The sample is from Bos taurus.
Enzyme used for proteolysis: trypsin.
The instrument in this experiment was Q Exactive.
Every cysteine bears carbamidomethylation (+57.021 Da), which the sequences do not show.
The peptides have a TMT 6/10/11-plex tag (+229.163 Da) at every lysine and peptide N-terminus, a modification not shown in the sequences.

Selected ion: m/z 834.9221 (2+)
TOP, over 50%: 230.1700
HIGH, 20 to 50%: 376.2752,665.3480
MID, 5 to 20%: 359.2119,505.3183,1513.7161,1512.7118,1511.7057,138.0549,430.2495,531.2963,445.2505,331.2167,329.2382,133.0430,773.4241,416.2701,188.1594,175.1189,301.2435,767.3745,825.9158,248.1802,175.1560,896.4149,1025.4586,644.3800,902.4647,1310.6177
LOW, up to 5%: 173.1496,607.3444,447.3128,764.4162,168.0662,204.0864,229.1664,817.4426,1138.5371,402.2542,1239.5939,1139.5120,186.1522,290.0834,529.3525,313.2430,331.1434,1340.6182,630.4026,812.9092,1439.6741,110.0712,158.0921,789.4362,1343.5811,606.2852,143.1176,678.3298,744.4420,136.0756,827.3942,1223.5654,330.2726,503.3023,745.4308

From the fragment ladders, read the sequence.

The precursor at m/z 834.9221, charge 2+, has a neutral mass of 1667.830 Da.

Here is the y series, read from the C-terminus and starting from water plus a proton (19.018):
y1 376.2752: +357.2574 = K(+229.16)
y2 447.3128: +71.0376 = A
y3 607.3444: +160.0316 = C(+57.02)
y4 767.3745: +160.0301 = C(+57.02)
y5 896.4149: +129.0404 = E
y6 1025.4586: +129.0437 = E
y7 1138.5371: +113.0785 = L/I
y8 1239.5939: +101.0568 = T
y9 1310.6177: +71.0238 = A
From the last y ion up to MH+: 358.22 = E with the terminal +229.16

b ions read from the N-terminal end; the starting point is a proton (1.007):
b1 359.2119: +358.2046 = E with the terminal +229.16
b2 430.2495: +71.0376 = A
b3 531.2963: +101.0468 = T
b4 644.3800: +113.0837 = L/I
b5 773.4241: +129.0441 = E
b6 902.4647: +129.0406 = E

Peptide match EATLEECCAK; calc. mass 1667.826 Da. Telling L from I takes more than these masses.

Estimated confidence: 0.99
Fragment annotation: 133.04 -> C(cam) immonium; 230.17 -> whole tag; 331.22 -> a1; 359.21 -> b1; 376.28 -> y1; 402.25 -> a2; 430.25 -> b2; 447.31 -> y2; 503.30 -> a3; 531.30 -> b3; 607.34 -> y3; 644.38 -> b4; 745.43 -> a5; 767.37 -> y4; 773.42 -> b5; 825.92 -> precursor-H2O 2+; 896.41 -> y5; 902.46 -> b6; 1025.46 -> y6; 1138.54 -> y7; 1239.59 -> y8; 1310.62 -> y9